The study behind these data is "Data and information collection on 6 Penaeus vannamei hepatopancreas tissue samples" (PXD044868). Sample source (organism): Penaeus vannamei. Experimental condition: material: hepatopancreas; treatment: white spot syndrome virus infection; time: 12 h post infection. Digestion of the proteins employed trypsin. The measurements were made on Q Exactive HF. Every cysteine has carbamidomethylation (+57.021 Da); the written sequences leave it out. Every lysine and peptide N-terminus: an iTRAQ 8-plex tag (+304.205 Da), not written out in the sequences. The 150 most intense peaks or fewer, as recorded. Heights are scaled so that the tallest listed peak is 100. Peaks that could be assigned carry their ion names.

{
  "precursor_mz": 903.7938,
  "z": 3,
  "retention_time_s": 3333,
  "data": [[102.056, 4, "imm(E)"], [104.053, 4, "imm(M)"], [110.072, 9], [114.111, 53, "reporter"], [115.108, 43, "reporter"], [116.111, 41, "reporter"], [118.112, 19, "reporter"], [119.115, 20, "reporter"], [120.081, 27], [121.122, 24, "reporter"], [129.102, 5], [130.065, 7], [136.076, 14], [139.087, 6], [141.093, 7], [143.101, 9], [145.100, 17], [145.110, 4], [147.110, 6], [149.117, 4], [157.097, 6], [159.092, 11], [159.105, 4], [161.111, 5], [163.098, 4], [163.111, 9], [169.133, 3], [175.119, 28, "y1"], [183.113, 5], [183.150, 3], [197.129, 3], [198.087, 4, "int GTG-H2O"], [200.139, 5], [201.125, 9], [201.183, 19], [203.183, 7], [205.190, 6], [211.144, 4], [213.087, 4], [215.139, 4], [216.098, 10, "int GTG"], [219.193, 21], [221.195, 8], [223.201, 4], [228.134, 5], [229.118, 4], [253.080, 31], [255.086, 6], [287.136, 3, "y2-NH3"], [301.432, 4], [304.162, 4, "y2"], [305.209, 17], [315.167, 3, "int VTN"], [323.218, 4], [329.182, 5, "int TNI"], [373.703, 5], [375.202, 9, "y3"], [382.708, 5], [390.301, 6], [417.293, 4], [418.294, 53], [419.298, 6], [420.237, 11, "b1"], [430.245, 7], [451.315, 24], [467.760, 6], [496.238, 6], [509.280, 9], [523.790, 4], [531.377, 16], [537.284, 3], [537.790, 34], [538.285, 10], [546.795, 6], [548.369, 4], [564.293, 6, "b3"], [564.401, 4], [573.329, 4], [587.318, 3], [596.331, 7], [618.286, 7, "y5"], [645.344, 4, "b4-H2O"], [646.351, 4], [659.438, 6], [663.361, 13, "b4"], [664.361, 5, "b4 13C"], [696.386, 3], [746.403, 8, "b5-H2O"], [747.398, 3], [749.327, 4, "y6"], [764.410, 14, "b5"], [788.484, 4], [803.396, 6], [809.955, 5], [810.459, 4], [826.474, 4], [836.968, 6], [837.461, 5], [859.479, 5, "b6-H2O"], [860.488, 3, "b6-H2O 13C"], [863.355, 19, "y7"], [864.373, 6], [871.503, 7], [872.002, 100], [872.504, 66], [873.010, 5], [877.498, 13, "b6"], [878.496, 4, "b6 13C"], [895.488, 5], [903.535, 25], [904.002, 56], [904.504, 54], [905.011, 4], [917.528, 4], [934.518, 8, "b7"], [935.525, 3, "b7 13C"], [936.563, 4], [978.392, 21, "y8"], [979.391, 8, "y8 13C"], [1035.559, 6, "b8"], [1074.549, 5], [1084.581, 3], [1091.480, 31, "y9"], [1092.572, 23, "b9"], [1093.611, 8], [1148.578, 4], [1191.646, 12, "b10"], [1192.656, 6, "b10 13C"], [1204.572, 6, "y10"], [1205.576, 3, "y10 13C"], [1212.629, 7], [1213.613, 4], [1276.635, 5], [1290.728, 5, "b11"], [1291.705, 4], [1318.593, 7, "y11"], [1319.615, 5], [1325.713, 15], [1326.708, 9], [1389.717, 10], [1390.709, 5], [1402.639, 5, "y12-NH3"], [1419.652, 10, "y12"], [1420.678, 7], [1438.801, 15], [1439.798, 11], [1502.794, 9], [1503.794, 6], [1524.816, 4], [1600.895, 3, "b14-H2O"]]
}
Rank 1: DGSVTLGTGVVTNILDNMNEAER (very high)
PTMs: only the fixed ones; Molecular formula: C105[13C]7H189N32[15N]O42S; Precursor mass error: +0.1 ppm; Intensity explained: 34%; Cleavages seen: 20 of 22; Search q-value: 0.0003; Source protein: Elongation factor Tu (C7M84_023238, A0A3R7QM95); Protein positions: 426-448; Taxon: Penaeus vannamei; Order taken from the database: G2-S3, N19-E20